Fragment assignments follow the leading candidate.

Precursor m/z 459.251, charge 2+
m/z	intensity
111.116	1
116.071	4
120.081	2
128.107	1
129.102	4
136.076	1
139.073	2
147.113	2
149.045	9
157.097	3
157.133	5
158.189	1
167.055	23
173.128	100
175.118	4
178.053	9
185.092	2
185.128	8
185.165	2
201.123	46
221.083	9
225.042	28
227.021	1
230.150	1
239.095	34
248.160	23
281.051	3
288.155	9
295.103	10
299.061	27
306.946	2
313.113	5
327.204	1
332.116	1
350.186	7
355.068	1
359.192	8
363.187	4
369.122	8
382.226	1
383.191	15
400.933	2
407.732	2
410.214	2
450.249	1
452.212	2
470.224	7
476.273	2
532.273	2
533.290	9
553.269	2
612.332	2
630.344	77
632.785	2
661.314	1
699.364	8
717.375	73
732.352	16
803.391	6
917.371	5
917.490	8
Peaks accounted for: 147.113 -> y1 | 248.160 -> y2 | 363.187 -> y3 | 476.273 -> y4 | 533.290 -> y5 | 630.344 -> y6 | 717.375 -> y7 | 359.192 -> y7(2+) | 201.123 -> b2 | 288.155 -> b3 | 129.102 -> y1-H2O | 230.150 -> y2-H2O | 612.332 -> y6-H2O | 699.364 -> y7-H2O | 350.186 -> y7-H2O(2+) | 173.128 -> a2 | 450.249 -> precursor-H2O(2+) | 917.490 -> precursor | 157.097 -> int SP-CO | 185.092 -> int SP | 383.191 -> int PGLD
Peptide candidates:
  SLSPGLDTK - 0.99
PTMs: none
Monoisotopic mass: 916.4866 Da
Cleavages seen: 7 of 8
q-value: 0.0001
Protein's organism: Homo sapiens
Measured neutral mass: 916.487 Da
Residues the ladder does not order: S1-L2

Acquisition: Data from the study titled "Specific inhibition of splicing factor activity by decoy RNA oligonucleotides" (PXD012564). Sample source (organism): Homo sapiens. The sample: strain: HEK293; material: nuclear extract; extract: biotinylated RNA oligonucleotide pull-down. The sample was digested using trypsin. Mass spectrometer: Q Exactive. Charge deconvolution was applied to those fragments whose charge was readable.